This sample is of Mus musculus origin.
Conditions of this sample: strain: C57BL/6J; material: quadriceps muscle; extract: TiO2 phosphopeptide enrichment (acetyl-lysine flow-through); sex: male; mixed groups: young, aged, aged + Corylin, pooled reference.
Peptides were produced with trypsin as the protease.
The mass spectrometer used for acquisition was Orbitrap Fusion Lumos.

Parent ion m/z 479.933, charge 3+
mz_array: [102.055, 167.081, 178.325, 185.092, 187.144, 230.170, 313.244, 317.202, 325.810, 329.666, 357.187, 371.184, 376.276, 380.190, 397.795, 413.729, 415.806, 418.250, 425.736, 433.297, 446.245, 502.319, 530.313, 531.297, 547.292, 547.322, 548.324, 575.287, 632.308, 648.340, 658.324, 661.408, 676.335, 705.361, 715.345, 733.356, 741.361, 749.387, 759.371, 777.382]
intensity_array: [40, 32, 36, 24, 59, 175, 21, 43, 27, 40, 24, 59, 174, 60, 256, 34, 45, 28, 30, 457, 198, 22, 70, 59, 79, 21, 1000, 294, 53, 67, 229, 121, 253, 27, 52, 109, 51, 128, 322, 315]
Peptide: [+229.1629]-SEETTIDGK[+229.1629], 0.99
Monoisotopic mass: 1436.7764 Da | Matched intensity: 79% | Bond coverage: 8 of 8 | Organism: Mus musculus | Neutral mass: 1436.777 Da
Ion assignments: 102.055 (imm. E), 230.170 (tag ion), 317.202 (b_1), 376.276 (y_1), 418.250 (a_2), 433.297 (y_2), 446.245 (b_2), 530.313 (y_3-H2O), 531.297 (y_3-NH3), 547.292 (a_3), 548.324 (y_3), 575.287 (b_3), 648.340 (a_4), 658.324 (b_4-H2O), 661.408 (y_4), 676.335 (b_4), 749.387 (a_5), 759.371 (b_5-H2O), 777.382 (b_5)